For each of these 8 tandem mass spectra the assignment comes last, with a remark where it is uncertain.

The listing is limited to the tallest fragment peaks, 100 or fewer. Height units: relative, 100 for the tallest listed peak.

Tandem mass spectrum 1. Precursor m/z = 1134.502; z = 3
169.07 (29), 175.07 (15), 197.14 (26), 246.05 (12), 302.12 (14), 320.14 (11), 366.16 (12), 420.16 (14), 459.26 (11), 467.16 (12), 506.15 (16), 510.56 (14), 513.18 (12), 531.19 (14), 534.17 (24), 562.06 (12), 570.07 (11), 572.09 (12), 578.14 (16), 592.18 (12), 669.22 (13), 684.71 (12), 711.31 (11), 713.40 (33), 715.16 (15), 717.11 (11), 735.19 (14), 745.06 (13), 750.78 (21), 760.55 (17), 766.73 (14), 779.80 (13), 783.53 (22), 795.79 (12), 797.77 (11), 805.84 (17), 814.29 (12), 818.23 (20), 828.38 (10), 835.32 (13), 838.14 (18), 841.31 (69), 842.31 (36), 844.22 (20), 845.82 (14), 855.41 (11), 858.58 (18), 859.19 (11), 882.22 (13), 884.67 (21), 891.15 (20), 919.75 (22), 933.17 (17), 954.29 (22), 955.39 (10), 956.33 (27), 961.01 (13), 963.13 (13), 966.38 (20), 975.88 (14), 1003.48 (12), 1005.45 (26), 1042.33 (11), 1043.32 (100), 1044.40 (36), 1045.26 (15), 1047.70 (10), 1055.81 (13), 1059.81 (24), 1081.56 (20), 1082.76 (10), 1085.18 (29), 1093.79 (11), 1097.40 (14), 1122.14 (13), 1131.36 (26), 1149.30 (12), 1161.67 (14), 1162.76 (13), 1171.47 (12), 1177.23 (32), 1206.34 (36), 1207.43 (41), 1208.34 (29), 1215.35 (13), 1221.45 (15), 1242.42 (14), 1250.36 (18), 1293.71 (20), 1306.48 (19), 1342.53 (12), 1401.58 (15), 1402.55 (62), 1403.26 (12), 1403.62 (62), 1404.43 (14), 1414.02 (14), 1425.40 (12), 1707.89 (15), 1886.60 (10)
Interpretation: ASSYDVFYTAHVQNMGDLPVYSN(deam)GQYC(cam)GTR (confidence 80%)
Measured neutral mass: 3400.484 Da
Annotation:
175.07	y1+
246.05	b3+
506.15	b5-H2O+
735.19	b13++
841.31	y7+
842.31	y7+ isotope
844.22	y15++
956.33	y8+
1043.32	y9+
1044.40	y9+ isotope
1149.30	y20++
1206.34	y10+
1242.42	b11+
1402.55	y12+

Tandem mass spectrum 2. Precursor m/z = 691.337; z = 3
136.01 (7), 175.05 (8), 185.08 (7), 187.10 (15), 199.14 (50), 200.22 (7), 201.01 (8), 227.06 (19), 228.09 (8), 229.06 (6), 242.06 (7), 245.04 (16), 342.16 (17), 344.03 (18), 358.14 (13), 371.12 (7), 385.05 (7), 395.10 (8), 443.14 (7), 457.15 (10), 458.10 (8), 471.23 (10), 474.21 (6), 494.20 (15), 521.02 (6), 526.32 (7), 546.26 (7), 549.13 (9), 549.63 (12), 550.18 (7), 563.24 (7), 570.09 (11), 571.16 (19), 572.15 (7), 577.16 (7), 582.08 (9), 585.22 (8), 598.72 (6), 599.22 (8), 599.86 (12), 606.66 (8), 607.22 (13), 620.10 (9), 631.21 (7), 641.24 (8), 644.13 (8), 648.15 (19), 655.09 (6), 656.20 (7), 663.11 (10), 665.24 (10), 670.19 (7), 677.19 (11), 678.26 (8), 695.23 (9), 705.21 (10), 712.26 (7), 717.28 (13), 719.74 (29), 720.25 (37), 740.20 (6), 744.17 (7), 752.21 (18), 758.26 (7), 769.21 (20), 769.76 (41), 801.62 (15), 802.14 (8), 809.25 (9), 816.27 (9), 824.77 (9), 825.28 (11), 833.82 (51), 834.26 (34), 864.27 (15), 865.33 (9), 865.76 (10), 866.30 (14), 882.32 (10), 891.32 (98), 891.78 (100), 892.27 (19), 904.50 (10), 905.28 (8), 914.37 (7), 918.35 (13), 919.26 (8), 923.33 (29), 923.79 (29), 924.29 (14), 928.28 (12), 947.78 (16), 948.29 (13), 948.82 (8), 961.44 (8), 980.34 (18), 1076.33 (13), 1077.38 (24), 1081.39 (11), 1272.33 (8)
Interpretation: unknown
Measured neutral mass: 2070.989 Da

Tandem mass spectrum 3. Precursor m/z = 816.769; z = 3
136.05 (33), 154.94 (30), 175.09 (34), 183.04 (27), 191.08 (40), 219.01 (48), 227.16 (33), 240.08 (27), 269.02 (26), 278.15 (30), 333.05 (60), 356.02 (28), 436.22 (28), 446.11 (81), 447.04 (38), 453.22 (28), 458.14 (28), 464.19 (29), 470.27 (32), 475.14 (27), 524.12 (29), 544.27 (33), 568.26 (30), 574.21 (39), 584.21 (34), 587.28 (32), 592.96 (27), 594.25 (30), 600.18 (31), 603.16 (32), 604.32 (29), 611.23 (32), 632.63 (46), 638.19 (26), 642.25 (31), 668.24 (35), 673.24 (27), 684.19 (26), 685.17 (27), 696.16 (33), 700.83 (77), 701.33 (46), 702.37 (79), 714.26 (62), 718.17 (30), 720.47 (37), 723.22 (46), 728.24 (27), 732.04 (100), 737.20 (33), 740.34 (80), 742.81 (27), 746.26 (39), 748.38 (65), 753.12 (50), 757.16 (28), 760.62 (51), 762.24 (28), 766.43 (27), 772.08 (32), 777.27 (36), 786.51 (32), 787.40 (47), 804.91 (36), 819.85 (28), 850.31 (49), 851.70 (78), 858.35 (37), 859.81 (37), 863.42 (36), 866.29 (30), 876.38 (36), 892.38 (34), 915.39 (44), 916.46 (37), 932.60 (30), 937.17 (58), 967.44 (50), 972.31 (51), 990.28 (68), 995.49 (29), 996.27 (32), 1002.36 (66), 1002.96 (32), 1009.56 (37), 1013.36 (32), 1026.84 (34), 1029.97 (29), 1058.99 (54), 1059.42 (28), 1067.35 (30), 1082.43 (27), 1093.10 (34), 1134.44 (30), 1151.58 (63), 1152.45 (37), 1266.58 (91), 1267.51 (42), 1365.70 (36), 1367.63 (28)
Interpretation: M(ox)ANLATIGSHAVN(deam)GVAALHTELLK (confidence 85%)
Formula: C106H178N30O34S
Cleavages seen: 11 of 23
Protein match: Alpha-1,4 glucan phosphorylase (Tery_3694, Q10YB9)
Measured neutral mass: 2447.285 Da
Order taken from the database: M1-A2, A5-T6, I7-S9, H10-A11, G14-V15, A16-L18, T20-K24
Annotation:
191.08	a2+
219.01	b2+
333.05	b3+
446.11	b4+
603.16	y5+
611.23	y18+++
740.34	y6+
787.40	y15++
995.49	y9+
1029.97	b21-NH3++ or b21-H2O++
1058.99	y21++
1151.58	y11+
1152.45	y11+ isotope
1266.58	y12+
1267.51	y12+ isotope
1365.70	y13+

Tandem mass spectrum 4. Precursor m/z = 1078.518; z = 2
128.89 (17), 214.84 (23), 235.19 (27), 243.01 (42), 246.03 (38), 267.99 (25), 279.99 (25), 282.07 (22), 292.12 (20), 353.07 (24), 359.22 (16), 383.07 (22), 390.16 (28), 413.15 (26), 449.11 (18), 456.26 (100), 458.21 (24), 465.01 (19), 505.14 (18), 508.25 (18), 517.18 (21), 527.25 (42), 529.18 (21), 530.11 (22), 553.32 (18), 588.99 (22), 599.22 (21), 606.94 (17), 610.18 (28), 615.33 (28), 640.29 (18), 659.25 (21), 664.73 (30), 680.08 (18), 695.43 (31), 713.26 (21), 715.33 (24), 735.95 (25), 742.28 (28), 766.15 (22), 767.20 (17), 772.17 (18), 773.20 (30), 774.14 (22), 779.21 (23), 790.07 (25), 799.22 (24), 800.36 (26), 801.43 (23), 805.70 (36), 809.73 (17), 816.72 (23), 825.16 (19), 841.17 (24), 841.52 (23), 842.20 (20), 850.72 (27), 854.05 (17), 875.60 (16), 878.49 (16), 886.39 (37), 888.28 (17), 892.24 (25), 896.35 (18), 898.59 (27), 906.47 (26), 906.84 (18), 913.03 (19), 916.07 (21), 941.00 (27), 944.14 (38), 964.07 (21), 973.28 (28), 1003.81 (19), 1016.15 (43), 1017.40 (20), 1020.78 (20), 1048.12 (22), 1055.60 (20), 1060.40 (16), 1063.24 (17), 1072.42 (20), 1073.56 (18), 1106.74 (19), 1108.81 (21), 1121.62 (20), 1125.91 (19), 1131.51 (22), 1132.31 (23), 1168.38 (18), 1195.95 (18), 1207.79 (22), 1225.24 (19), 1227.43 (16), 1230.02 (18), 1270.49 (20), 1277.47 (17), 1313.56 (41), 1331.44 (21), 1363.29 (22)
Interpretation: unknown
Measured neutral mass: 2155.021 Da

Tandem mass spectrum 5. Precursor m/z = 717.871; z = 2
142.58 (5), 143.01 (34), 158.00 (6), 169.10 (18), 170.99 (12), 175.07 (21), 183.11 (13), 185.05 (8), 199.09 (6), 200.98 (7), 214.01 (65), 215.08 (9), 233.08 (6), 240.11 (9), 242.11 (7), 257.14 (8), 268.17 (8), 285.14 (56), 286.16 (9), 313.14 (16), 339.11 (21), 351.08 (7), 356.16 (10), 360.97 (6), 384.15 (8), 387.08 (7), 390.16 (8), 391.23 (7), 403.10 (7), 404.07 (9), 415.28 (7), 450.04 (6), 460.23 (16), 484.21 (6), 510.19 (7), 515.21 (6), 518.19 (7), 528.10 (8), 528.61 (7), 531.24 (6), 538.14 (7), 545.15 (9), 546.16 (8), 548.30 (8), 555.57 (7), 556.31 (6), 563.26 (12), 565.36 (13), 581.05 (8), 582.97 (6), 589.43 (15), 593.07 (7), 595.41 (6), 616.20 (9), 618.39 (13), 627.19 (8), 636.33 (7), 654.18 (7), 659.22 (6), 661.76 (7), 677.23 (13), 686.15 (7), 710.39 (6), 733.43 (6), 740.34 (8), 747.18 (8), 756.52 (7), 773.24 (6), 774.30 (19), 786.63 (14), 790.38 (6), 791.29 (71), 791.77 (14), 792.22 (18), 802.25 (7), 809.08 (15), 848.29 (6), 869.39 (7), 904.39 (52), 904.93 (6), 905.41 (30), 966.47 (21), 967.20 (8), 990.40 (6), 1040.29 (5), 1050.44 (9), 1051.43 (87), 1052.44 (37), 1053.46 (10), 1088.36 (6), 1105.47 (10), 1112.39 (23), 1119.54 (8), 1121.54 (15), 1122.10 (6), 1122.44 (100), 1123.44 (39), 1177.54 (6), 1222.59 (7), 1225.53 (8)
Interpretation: AAAVAFINNTASQ(deam)R (confidence 80%); AAAVAFINN(deam)TASQR (confidence 10%)
Measured neutral mass: 1433.727 Da
Annotation for the first candidate:
143.01	b2+
158.00	y1-NH3+
175.07	y1+
214.01	b3+
285.14	a4+
313.14	b4+
356.16	a5+
384.15	b5+
531.24	b6+
545.15	y5-H2O+
563.26	y5+
659.22	y6-H2O+
677.23	y6+
740.34	b8-H2O+
773.24	y7-H2O+
774.30	y7-NH3+
791.29	y7+
904.39	y8+
1051.43	y9+
1052.44	y9+ isotope
1105.47	y10-NH3+
1122.44	y10+
1123.44	y10+ isotope

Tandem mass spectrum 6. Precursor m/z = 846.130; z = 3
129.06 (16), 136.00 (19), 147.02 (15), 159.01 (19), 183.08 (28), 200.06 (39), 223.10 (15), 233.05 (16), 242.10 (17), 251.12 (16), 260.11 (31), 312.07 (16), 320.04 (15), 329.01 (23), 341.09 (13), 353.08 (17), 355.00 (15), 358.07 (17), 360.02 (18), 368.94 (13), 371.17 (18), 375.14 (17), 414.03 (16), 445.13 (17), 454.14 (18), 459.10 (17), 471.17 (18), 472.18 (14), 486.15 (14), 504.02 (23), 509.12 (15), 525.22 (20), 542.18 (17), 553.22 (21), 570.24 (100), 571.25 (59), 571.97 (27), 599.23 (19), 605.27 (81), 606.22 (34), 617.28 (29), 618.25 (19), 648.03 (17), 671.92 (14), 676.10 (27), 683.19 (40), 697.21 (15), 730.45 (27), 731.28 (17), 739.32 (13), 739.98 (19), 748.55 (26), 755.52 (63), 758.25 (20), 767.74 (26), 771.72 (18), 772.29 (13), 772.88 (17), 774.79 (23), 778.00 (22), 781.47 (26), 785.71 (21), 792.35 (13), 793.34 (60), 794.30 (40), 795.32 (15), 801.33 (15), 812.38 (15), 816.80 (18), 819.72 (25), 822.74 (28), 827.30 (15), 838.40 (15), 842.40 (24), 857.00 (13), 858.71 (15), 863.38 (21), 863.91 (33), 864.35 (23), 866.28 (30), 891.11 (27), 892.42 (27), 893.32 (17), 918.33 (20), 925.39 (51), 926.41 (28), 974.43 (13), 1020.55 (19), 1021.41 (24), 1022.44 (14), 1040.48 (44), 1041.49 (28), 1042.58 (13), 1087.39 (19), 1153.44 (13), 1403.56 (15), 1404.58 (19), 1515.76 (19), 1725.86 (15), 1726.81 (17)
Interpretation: AQEAGILQPISSSTLNNKIPANLR(cit) (confidence 55%); AQEAGILQPISSSTLNNKIPAN(deam)LR (confidence 20%)
Measured neutral mass: 2535.368 Da
Annotation for the first candidate:
159.01	y1-NH3+
200.06	b2+
312.07	b3-NH3+
329.01	b3+
542.18	a6+
553.22	b6-NH3+ or y5-H2O+
570.24	b6+
571.25	y5+
683.19	b7+ or b14-H2O++
739.98	b15-H2O++
758.25	y14++
793.34	b8-H2O+
794.30	b8-H2O+ isotope
812.38	y7+
863.91	y16++
1021.41	b10+
1022.44	b10+ isotope
1040.48	y9+
1041.49	y9+ isotope
1515.76	y14+
1725.86	y16+
1726.81	y16+ isotope

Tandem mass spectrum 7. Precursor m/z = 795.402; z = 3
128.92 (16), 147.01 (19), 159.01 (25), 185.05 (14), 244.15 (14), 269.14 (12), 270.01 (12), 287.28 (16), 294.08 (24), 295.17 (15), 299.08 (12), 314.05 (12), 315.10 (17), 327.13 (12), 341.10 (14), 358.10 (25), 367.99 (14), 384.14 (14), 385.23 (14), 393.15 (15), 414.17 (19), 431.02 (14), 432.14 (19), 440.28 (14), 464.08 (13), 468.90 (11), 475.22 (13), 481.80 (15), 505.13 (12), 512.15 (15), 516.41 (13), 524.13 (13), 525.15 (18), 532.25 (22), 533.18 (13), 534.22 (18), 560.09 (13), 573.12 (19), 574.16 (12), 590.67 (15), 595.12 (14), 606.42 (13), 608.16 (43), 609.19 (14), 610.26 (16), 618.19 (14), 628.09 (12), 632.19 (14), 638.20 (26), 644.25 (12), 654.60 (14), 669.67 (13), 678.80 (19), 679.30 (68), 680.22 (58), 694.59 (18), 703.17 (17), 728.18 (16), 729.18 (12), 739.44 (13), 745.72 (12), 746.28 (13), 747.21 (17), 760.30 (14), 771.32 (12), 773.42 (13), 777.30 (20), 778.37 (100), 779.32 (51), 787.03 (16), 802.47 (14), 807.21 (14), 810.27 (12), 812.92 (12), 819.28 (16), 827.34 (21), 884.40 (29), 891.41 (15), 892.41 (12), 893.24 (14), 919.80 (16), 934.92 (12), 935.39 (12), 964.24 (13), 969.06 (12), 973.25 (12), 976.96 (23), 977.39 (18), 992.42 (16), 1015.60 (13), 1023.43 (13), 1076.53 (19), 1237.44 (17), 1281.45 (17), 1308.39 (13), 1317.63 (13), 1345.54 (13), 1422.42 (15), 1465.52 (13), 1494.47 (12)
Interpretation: TDNTWQVLEAGANAIVAGSAVFK, carrying a sodium ion in place of a proton (+21.982 Da) at an undetermined site (confidence 90%)
Protein match: Ribulose-phosphate 3-epimerase (rpe, Q111M3)
Measured neutral mass: 2383.184 Da
Annotation:
147.01	y1+
159.01	imm(W)
294.08	y2+
314.05	b3-NH3+
393.15	y3+
432.14	b4+
464.08	y4+
534.22	y5-NH3+
608.16	y6+
609.19	y6+ isotope
618.19	b5+
638.20	y14++
679.30	y7+
746.28	b6+
747.21	b14++
778.37	y8+
779.32	y8+ isotope
827.34	b7-H2O+
884.40	y18++
891.41	y9+
976.96	y19++
1076.53	y11+
1237.44	b11+

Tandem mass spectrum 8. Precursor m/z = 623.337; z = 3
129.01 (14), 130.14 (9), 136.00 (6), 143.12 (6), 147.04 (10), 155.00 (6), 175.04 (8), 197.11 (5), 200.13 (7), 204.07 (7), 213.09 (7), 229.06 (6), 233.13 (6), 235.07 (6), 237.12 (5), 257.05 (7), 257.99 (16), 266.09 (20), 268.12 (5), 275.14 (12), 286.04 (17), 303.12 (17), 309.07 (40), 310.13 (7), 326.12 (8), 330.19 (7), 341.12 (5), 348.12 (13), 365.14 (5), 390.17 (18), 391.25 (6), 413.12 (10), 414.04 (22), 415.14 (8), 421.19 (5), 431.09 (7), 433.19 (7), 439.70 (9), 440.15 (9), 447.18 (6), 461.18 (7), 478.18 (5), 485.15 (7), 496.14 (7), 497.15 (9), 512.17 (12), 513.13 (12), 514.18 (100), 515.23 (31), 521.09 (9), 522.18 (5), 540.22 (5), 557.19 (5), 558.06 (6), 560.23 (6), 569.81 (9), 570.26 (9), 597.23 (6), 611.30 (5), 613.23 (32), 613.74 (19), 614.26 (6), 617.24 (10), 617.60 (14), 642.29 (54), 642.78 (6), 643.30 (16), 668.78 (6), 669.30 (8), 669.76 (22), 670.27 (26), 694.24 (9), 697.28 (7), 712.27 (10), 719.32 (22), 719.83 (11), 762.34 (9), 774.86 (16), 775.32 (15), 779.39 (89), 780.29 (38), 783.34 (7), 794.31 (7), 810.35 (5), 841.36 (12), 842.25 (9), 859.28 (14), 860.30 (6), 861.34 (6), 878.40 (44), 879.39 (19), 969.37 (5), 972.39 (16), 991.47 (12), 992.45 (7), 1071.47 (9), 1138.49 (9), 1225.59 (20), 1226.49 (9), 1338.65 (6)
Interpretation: QC(pam)QVLSFIVHKPNQR (confidence 75%)
Measured neutral mass: 1866.989 Da
Annotation:
175.04	y1+
275.14	a2+
286.04	b2-NH3+ or y2-NH3+
303.12	y2+
390.17	y6++
413.12	b3-H2O+
414.04	b3-NH3+
415.14	b3-NH3+ isotope
431.09	b3+
440.15	y7++
497.15	y4-NH3+
512.17	b4-H2O+
514.18	y4+
515.23	y4+ isotope
570.26	y9++
613.23	y10++
617.60	precursor-H2O+++
642.29	y5+
668.78	b11-H2O++
670.27	y11++
712.27	b6-H2O+
719.32	y12++
762.34	y6-NH3+
779.39	y6+
780.29	y6+ isotope
878.40	y7+
879.39	y7+ isotope
972.39	b8-H2O+
991.47	y8+
992.45	y8+ isotope
1071.47	b9-H2O+
1138.49	y9+
1225.59	y10+
1338.65	y11+

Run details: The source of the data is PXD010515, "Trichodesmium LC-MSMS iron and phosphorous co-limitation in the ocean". Sample from Trichodesmium erythraeum IMS101. Experimental condition: strain: IMS101. Cleaved with trypsin. MS used: Orbitrap Fusion. Fragment tolerance: 0.5 m/z.